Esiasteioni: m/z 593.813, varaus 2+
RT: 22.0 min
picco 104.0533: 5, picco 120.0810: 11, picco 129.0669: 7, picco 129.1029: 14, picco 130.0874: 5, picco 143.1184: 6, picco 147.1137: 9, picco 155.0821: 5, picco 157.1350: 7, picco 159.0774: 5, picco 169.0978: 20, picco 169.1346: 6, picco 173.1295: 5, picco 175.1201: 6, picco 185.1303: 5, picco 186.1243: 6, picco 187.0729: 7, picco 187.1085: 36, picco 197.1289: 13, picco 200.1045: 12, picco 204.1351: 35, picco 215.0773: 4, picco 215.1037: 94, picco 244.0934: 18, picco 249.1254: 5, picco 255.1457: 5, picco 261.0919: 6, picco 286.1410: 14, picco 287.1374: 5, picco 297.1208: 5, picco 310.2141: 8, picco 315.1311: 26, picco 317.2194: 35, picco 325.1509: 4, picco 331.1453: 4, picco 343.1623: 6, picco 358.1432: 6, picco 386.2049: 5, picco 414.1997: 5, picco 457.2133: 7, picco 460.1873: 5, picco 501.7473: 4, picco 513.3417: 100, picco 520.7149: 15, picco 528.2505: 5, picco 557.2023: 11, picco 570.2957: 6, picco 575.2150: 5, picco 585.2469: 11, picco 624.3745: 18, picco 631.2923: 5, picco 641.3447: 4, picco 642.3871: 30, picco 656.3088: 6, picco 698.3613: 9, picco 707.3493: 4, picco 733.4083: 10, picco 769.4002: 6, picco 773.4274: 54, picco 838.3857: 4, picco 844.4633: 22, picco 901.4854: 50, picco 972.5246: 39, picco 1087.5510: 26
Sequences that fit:
1) VDAGAMEPVIGK: 0.99
Chemical formula: C51H87N13O17S
Calculated monoisotopic mass: 1185.6064 Da
Cleavages seen: 10 of 11
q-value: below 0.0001
Source protein: DNA-binding protein, putative (DVU_0682, Q72E96)
Observed mass: 1185.611 Da
Residues the ladder does not order: P8-V9
Peak labels: 104.0533 (immonium M); 129.0669 (AG internal); 129.1029 (y1-H2O); 130.0874 (y1-NH3); 147.1137 (y1); 159.0774 (DA-CO internal); 169.1346 (PV-CO internal); 186.1243 (y2-H2O); 187.0729 (DA internal); 187.1085 (a2); 197.1289 (PV internal); 200.1045 (AGA internal); 204.1351 (y2); 215.1037 (b2); 244.0934 (DAG internal); 261.0919 (ME internal); 286.1410 (b3); 310.2141 (PVI internal); 315.1311 (DAGA internal); 317.2194 (y3); 325.1509 (b4-H2O); 331.1453 (AGAM internal); 343.1623 (b4); 358.1432 (MEP internal); 386.2049 (a5); 414.1997 (b5); 457.2133 (MEPV internal); 513.3417 (y5); 624.3745 (y6-H2O); 642.3871 (y6); 773.4274 (y7); 844.4633 (y8); 901.4854 (y9); 972.5246 (y10); 1087.5510 (y11)

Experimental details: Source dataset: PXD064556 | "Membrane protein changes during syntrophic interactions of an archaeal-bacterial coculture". Species in the dataset: Nitratidesulfovibrio vulgaris str. Hildenborough and Methanococcus maripaludis S2. Recorded for this sample: material: whole cells; medium: CCMA medium, anaerobic, 37 °C; time: stationary phase. Digestion was done with trypsin. The peptide ions were fragmented by HCD; the mass spectrometer was Orbitrap Exploris 480.